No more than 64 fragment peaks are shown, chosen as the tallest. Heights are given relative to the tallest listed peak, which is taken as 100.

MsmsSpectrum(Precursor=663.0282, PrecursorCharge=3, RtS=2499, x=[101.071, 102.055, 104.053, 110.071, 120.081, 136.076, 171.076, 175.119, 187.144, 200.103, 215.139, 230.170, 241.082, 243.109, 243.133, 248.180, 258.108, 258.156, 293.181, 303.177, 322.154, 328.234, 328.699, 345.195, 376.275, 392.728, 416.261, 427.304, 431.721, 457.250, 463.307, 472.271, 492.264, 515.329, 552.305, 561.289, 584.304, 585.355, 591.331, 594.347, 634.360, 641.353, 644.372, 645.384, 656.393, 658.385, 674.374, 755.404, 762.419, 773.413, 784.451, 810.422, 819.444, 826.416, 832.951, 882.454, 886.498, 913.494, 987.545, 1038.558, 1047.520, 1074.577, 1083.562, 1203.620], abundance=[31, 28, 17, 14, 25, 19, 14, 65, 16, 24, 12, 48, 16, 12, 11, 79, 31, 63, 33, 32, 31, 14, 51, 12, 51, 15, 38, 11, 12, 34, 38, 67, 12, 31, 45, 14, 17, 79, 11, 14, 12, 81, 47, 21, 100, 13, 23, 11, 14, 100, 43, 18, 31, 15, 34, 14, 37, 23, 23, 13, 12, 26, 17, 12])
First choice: [+229.1629]-NQLAQESTIEQ[+0.9840]VLQR [near certain]
Modified residues: a TMT 6/10/11-plex tag on the N-terminus and deamidation on Q11
Formula: C81[13C]4H144N23[15N]O30
Precursor mass error: +2.2 ppm
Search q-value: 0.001
Source protein: Amino acid ABC transporter substrate-binding protein (DQK91_17565, A0A6P1ZCS0)
Residues: 31-45
Species: Oceanidesulfovibrio marinus
Labelled peaks: 773.413 is y6, 656.393 is b4, 585.355 is b3, 472.271 is b2, 175.119 is y1, 230.170 is intact tag, 644.372 is y5, 784.451 is b5, 416.261 is y3, 886.498 is y7, 303.177 is y2, 515.329 is y4, 101.071 is Q immonium, 102.055 is E immonium, 1074.577 is y9, 987.545 is y8, 913.494 is b6, 1083.562 is b8-H2O, 1203.620 is y10, 755.404 is y6-H2O

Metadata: The sample analysed here came from Oceanidesulfovibrio marinus. Sample details: run type: fraction series; strain: CS1; material: cells. Proteolysis was carried out with trypsin. The instrument in this experiment was Q Exactive Plus; ions were fragmented by HCD.